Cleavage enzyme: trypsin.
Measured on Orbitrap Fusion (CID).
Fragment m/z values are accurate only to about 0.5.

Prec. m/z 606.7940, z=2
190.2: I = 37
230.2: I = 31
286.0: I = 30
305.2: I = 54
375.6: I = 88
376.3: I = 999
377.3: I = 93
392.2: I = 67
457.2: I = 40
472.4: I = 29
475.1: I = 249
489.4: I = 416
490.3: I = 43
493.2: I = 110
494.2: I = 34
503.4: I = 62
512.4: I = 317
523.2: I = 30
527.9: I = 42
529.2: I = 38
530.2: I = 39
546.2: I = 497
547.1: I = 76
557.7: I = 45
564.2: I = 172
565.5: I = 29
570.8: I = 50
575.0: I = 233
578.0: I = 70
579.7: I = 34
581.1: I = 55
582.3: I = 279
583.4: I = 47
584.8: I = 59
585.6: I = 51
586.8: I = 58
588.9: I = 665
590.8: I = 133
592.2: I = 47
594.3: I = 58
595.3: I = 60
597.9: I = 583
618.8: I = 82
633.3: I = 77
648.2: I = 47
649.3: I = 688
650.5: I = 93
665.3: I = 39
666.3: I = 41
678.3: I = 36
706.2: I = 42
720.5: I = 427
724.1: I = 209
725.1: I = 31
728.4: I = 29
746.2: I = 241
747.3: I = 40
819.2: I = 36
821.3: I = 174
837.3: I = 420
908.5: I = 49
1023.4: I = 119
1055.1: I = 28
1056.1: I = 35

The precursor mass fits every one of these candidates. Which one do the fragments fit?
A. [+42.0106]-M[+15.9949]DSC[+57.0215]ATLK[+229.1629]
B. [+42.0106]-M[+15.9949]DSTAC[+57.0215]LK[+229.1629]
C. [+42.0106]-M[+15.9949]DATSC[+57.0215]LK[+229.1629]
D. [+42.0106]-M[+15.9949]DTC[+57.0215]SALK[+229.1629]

B
In terms of matched b and y ions, the counts are 12 for A, 15 for B, 11 for C and 9 for D.

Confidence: secure, 99%
Interpreted peaks: 376.3 is y1 | 489.4 is y2 | 649.3 is y3 | 720.5 is y4 | 821.3 is y5 | 908.5 is y6 | 1023.4 is y7 | 512.4 is y7 2+ | 190.2 is b1 | 305.2 is b2 | 392.2 is b3 | 493.2 is b4 | 564.2 is b5 | 724.1 is b6 | 837.3 is b7 | 472.4 is y2-NH3 | 475.1 is b4-H2O | 546.2 is b5-H2O | 706.2 is b6-H2O | 819.2 is b7-H2O | 597.9 is precursor-H2O 2+ | 377.3 is y1 13C | 490.3 is y2 13C | 494.2 is b4 13C | 547.1 is b5-H2O 13C | 650.5 is y3 13C | 725.1 is b6 13C